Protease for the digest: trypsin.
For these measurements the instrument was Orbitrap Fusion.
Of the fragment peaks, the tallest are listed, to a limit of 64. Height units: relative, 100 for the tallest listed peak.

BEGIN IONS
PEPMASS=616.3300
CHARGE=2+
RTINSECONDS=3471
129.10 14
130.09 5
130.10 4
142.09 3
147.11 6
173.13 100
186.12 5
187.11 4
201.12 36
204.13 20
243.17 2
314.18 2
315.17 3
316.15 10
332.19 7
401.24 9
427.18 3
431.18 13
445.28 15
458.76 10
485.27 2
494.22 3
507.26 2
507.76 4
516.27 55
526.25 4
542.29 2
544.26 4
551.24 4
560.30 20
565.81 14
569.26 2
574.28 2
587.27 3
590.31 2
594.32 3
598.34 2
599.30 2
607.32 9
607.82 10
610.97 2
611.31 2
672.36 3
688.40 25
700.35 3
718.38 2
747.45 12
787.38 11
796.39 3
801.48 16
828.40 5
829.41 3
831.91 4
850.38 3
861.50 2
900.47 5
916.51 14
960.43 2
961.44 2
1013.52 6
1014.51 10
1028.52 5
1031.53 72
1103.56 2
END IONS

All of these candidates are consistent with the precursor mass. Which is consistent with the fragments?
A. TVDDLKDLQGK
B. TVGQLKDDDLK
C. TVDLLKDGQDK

A (TVDDLKDLQGK).

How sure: almost certain, 99%
Peak assignments: 129.10 -> y1-18; 130.09 -> y1-17; 147.11 -> y1; 173.13 -> a2; 186.12 -> y2-18; 187.11 -> y2-17; 201.12 -> b2; 204.13 -> y2; 314.18 -> y3-18; 315.17 -> y3-17; 316.15 -> b3; 332.19 -> y3; 401.24 -> y7(2+); 431.18 -> b4; 445.28 -> y4; 458.76 -> y8(2+); 485.27 -> int. KDLQ; 507.26 -> y9-18(2+); 507.76 -> y9-17(2+); 516.27 -> y9(2+); 526.25 -> b5-18; 542.29 -> y5-18; 544.26 -> b5; 560.30 -> y5; 565.81 -> y10(2+); 607.32 -> precursor-18(2+); 607.82 -> precursor-17(2+); 672.36 -> b6; 688.40 -> y6; 787.38 -> b7; 801.48 -> y7; 900.47 -> b8; 916.51 -> y8; 1013.52 -> y9-18; 1014.51 -> y9-17; 1028.52 -> b9; 1031.53 -> y9